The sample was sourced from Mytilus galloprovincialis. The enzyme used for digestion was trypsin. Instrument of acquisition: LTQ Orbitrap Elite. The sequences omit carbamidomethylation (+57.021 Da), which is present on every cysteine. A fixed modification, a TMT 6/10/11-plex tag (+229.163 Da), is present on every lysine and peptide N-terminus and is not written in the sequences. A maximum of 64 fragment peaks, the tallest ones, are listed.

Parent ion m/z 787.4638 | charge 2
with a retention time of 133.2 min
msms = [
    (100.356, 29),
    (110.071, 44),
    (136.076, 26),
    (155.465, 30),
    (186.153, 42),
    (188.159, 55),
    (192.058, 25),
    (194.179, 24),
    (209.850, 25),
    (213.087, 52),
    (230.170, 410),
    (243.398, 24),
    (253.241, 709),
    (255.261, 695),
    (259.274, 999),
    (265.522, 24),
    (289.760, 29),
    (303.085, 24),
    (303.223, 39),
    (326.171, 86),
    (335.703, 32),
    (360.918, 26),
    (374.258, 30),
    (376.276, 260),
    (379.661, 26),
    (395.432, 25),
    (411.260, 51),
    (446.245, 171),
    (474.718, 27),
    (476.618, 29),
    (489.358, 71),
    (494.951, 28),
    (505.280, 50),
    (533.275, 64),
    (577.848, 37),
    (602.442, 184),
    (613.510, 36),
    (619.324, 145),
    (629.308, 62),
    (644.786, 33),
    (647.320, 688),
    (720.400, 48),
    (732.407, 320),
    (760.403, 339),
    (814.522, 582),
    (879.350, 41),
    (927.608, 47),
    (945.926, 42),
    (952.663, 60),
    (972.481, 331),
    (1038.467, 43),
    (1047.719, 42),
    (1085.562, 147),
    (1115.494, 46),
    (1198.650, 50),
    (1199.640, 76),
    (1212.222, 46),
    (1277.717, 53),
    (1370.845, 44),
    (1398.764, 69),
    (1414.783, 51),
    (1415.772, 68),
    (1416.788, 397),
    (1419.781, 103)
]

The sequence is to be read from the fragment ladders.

The precursor ion at m/z 787.4638 carries charge 2+, so its neutral mass is 1572.913 Da.

With water plus a proton (19.018) as the starting point, the y ladder from the C-terminus reads:
y1 376.276: +357.258 = K(+229.16)
y2 489.358: +113.082 = L/I
y3 602.442: +113.084 = L/I
y5 814.522: +212.080 = a gap that fits D + P (order open)
y6 927.608: +113.086 = L/I
Spacing between the final y ion and MH+: 646.31 = a gap that this step does not resolve

Stepping through the b ions from the N-terminus, beginning from a proton (1.007):
b2 446.245: +445.238 = a gap that fits D + T, or E + S, after taking off the terminal +229.16 (order open)
b3 533.275: +87.030 = S
b4 647.320: +114.045 = N
b5 760.403: +113.083 = L/I
b7 972.481: +212.078 = a gap that fits D + P (order open)
b8 1085.562: +113.081 = L/I
b9 1198.650: +113.088 = L/I
From the last b ion to the whole peptide (MH+ - H2O): 357.26 = K(+229.16)

Combined: <445.238>SNL<212.078>LLK. These steps give only the mass of each gap. Read L as L or I.

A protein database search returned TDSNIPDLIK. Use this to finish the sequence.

445.238 Da is (tmt)-TD, whose residues add up to 445.238.
212.078 Da is PD, whose residues add up to 212.080.
Whole peptide: calculated 1572.913 Da, measured 1572.913.

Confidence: firm, 99%
Peak annotations:
ion	m/z
y1 +K	376.276
y2 +I	489.358
y3 +L	602.442
y5 +PD	814.522
y6 +I	927.608
b2 +TD	446.245
b3 +S	533.275
b4 +N	647.320
b5 +I	760.403
b7 +PD	972.481
b8 +L	1085.562
b9 +I	1198.650
b4-H2O	629.308
a1	303.223
a3	505.280
a4	619.324
a5	732.407
IPD internal	326.171
cleaved tag	230.170